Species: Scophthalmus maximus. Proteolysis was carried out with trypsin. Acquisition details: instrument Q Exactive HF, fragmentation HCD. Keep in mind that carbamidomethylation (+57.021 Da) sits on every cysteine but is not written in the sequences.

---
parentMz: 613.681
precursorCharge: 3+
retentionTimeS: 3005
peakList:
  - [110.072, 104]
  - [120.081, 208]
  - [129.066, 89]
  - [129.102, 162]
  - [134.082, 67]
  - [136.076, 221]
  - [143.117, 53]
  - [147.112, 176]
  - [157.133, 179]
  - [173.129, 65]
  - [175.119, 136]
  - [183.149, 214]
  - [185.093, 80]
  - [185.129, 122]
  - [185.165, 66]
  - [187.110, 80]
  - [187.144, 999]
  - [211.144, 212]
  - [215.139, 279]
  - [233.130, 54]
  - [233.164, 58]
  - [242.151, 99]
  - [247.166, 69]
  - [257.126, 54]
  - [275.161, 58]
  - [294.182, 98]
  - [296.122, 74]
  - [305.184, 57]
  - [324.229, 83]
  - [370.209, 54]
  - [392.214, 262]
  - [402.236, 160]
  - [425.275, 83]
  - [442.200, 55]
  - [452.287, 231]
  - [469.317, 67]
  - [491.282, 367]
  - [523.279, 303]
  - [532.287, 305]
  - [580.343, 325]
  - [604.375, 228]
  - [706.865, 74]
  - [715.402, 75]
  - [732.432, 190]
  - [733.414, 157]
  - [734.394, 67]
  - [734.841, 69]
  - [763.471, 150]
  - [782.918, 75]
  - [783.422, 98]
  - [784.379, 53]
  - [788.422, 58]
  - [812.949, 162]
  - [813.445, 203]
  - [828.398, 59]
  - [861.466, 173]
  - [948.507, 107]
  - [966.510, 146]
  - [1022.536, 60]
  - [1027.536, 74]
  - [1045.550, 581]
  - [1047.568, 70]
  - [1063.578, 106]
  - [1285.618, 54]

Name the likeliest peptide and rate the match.
TLPILQQPSEQIVSSAK (firm)

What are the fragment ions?
a2 187.144, y10 1045.550, y5 491.282, int(PILQQ) 580.343, y10++ 523.279, b2 215.139, y4 392.214, int(PILQ) 452.287, int(LP-CO) 183.149, int(LP) 211.144, y15++ isotope 813.445, y7 732.432, y1 147.112, y8 861.466, y15++ 812.949, y1-H2O 129.102, y9 948.507, int(LQ) 242.151, b3-H2O 294.182, int(LPI) 324.229, b4 425.275, int(PS) 185.093, y7-NH3 715.402, y10-H2O 1027.536, y3 305.184, int(QQ) 257.126, int(LQQ) 370.209

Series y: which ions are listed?
y1, y3, y4, y5, y7, y8, y9, y10 and y15.